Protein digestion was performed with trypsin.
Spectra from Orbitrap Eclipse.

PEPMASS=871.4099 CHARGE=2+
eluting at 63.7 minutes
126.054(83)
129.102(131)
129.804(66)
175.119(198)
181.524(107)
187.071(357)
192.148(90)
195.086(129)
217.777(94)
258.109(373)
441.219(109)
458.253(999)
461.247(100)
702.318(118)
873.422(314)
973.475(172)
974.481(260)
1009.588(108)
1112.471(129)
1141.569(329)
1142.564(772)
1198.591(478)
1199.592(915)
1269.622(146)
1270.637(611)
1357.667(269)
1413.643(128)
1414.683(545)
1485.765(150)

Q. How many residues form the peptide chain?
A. Residue count: 18.

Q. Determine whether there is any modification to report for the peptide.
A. The answer is no.

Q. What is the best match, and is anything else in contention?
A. GEAAGSAGPATGIEDPWR (99%)

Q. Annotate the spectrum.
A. {"175.119": "y1", "187.071": "b2", "258.109": "b3", "441.219": "y3-NH3", "458.253": "y3", "702.318": "y5", "973.475": "y8", "1141.569": "y10", "1198.591": "y11", "1269.622": "y12"}

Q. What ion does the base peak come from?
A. What appears at m/z 458.253 is y3, namely the last 3 residues (PWR), charge 1+.

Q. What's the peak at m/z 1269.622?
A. The ion y12 accounts for m/z 1269.622: the last 12 residues (AGPATGIEDPWR), charge 1+.

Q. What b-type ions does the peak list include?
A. b2 and b3.